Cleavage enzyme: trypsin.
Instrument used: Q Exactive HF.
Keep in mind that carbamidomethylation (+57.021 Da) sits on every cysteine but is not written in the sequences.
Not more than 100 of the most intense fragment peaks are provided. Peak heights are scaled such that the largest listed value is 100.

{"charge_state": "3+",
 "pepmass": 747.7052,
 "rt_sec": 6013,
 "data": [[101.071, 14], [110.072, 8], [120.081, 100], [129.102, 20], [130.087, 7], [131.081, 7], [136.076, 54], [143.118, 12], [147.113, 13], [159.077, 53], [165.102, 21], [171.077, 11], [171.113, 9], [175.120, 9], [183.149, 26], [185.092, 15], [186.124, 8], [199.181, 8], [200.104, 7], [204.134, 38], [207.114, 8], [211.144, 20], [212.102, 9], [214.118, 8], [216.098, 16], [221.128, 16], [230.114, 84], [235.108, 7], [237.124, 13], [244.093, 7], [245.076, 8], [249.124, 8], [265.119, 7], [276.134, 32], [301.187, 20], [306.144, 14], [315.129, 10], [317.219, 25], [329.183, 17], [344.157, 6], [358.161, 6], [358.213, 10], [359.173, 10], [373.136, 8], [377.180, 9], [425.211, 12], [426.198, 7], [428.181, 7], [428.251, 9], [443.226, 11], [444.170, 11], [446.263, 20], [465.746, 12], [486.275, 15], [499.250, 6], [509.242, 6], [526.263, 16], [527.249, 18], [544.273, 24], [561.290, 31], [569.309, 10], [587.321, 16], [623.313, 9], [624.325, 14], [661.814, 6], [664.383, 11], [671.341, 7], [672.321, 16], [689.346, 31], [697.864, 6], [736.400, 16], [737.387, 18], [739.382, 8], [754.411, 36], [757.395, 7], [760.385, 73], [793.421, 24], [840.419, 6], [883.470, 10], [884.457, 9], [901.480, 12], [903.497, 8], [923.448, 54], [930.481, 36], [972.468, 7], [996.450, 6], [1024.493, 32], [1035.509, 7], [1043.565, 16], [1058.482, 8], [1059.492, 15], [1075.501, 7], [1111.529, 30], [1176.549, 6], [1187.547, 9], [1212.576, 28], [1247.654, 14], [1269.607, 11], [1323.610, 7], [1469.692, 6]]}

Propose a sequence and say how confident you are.
TGAVNTPIFQTSTYAQDELGK
Probability correct: 99%

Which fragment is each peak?
101.071 = Imm-Q | 120.081 = Imm-F | 129.102 = y1-18 | 130.087 = y1-17 | 131.081 = a2 | 136.076 = Imm-Y | 143.118 = AV-28 internal | 147.113 = y1 | 159.077 = b2 | 171.113 = AV internal | 183.149 = PI-28 internal | 186.124 = y2-18 | 200.104 = AQ internal | 204.134 = y2 | 207.114 = YA-28 internal | 211.144 = PI internal | 212.102 = b3-18 | 214.118 = VN internal | 216.098 = NT internal | 230.114 = b3 | 235.108 = YA internal | 237.124 = TY-28 internal | 244.093 = QD internal | 245.076 = DE internal | 265.119 = TY internal | 276.134 = FQ internal | 301.187 = a4 | 315.129 = AQD internal | 317.219 = y3 | 329.183 = b4 | 358.161 = DEL internal | 358.213 = PIF internal | 359.173 = FQT-18 internal | 373.136 = QDE internal | 377.180 = FQT internal | 425.211 = b5-18 | 426.198 = b5-17 | 428.251 = y4-18 | 443.226 = b5 | 444.170 = AQDE internal | 446.263 = y4 | 486.275 = PIFQ internal | 526.263 = b6-18 | 527.249 = b6-17 | 544.273 = b6 | 561.290 = y5 | 587.321 = PIFQT internal | 623.313 = b7-18 | 661.814 = y12-18^2 | 671.341 = y6-18 | 672.321 = y6-17 | 689.346 = y6 | 736.400 = b8-18 | 737.387 = b8-17 | 754.411 = b8 | 760.385 = y7 | 840.419 = y15-18^2 | 883.470 = b9-18 | 884.457 = b9-17 | 901.480 = b9 | 923.448 = y8 | 1024.493 = y9 | 1111.529 = y10 | 1212.576 = y11 | 1323.610 = y12-17 | 1469.692 = y13-18
Apparently also in the isolation window: TFGFLHEVNYLR (2+), giving 175.120 = y1 | 249.124 = b2 | 306.144 = b3 | 664.383 = y5 | 793.421 = y6 | 930.481 = y7 | 1043.565 = y8 | 1247.654 = y10